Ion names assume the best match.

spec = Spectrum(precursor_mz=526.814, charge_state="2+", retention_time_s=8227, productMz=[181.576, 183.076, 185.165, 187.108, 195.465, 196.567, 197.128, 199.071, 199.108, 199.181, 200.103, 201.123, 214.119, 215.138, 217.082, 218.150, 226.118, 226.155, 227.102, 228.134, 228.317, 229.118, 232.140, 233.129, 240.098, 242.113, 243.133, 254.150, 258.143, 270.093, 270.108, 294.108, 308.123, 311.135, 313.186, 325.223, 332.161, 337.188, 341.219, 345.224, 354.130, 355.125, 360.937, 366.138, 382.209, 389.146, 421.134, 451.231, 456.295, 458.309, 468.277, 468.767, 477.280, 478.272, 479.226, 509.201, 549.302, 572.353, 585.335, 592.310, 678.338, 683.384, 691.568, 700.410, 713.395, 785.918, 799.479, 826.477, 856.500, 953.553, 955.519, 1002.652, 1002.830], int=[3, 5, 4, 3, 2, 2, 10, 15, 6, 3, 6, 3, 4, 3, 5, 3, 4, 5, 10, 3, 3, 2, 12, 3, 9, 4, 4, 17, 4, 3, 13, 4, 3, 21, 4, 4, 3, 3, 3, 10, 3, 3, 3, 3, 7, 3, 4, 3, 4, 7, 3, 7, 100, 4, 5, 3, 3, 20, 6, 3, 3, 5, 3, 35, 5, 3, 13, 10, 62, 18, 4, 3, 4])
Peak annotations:
mz,ion
477.280,y(9)++
856.500,y(8)
700.410,y(6)
572.353,y(5)
953.553,y(9)
254.150,b(3)
799.479,y(7)
232.140,y(2)
197.128,b(2)
345.224,y(3)
458.309,y(4)
468.767,y(9)-NH3++
382.209,internal-PGVQ
226.155,a(3)
683.384,y(6)-NH3
341.219,internal-NLI
228.134,internal-VQ
Peptide call: VPGVQNLIGR
Match confidence: 99%
PTMs: none | Formula: C46H81N15O13 | Backbone bonds with an ion: 8 of 9 | Source protein: Chlorosome protein I (csmI, O68988) | Taxon: Chlorobaculum tepidum | Precursor neutral mass: 1051.613 Da | Peptide ends: one end was not made by the enzyme | Stretches of unproven order: G9-R10

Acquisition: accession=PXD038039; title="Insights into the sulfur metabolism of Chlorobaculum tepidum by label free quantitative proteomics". Source organism: Chlorobaculum tepidum TLS. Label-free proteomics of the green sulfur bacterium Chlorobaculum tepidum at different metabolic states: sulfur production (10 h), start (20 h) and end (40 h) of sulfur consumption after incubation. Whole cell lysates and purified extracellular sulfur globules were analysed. Sample details: material: whole cell lysate; time: 40 hours post incubation. Peptides were generated by digestion with trypsin. The spectra were recorded with HCD fragmentation.